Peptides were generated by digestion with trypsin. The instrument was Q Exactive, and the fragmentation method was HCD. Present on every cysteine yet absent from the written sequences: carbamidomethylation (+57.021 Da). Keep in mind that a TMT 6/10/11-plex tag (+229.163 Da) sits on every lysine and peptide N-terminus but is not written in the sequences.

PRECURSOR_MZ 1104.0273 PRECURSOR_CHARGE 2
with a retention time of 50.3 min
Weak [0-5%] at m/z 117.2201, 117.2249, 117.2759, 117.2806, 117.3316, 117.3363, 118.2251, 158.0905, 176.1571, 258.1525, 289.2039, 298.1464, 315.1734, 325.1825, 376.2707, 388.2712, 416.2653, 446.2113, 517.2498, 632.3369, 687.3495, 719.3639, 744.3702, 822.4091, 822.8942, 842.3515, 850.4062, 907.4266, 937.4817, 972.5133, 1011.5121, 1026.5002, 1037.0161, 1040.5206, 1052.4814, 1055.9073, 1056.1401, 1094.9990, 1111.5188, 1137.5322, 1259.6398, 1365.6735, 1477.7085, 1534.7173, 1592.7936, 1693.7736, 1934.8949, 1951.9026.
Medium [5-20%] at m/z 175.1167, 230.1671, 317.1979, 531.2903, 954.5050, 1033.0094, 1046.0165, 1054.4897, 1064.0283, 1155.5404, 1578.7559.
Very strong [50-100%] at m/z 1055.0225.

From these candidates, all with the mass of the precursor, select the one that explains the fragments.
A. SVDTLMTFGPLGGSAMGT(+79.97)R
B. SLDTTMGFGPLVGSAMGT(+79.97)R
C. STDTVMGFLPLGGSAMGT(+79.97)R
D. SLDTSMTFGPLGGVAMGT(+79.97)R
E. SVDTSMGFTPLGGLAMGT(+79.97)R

E = SVDTSMGFTPLGGLAMGT(+79.97)R. Matched b and y ions per candidate: 6 for A, 3 for B, 3 for C, 3 for D and 14 for E.

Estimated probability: 0.99
Annotated peaks: 175.1167 [y1] | 842.3515 [y8] | 1052.4814 [y10] | 317.1979 [b1] | 416.2653 [b2] | 531.2903 [b3] | 632.3369 [b4] | 719.3639 [b5] | 850.4062 [b6] | 907.4266 [b7] | 1054.4897 [b8] | 1155.5404 [b9] | 1365.6735 [b11] | 1592.7936 [b14] | 158.0905 [y1-NH3] | 258.1525 [y2-H3PO4] | 315.1734 [y3-H3PO4] | 446.2113 [y4-H3PO4] | 517.2498 [y5-H3PO4] | 687.3495 [y7-H3PO4] | 744.3702 [y8-H3PO4] | 954.5050 [y10-H3PO4] | 1259.6398 [y13-H3PO4] | 1477.7085 [y15-H3PO4] | 1578.7559 [y16-H3PO4] | 1693.7736 [y17-H3PO4] | 1137.5322 [b9-H2O] | 289.2039 [a1] | 388.2712 [a2] | 822.4091 [a6] | 1026.5002 [a8] | 1055.0225 [parent-H3PO4++] | 1094.9990 [parent-H2O++] | 325.1825 [internal-PLGG] | 230.1671 [cleaved tag]